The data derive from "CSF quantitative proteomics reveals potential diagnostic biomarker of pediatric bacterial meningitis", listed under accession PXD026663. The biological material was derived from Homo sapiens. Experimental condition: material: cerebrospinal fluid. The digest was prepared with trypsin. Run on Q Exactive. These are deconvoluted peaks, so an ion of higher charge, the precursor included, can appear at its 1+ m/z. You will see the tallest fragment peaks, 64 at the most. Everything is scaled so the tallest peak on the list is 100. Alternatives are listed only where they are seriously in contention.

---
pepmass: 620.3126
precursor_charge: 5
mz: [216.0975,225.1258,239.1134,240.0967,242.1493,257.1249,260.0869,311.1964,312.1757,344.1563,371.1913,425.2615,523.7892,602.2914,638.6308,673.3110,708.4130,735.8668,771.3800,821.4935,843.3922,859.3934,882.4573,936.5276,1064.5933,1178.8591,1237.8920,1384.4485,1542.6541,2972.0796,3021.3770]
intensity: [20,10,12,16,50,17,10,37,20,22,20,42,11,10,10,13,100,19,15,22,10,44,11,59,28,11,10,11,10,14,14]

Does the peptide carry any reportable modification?
No, there is none to report.

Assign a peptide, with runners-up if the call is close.
LQETSNWLLSQQQADGSFQDLSPVIHR (99%)

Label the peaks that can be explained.
312.1757 [y(2)], 425.2615 [y(3)], 311.1964 [y(5)^2], 708.4130 [y(6)], 821.4935 [y(7)], 936.5276 [y(8)], 1064.5933 [y(9)], 735.8668 [y(13)^2], 771.3800 [y(14)^2], 242.1493 [b(2)], 371.1913 [b(3)], 673.3110 [b(6)], 859.3934 [b(7)], 523.7892 [y(9)-H2O^2], 225.1258 [b(2)-NH3], 216.0975 [internal SQ], 257.1249 [internal QQ], 260.0869 [internal DGS], 344.1563 [internal SQQ]

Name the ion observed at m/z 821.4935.
Peak m/z 821.4935 -> y(7): the last 7 residues (LSPVIHR), charge 1+.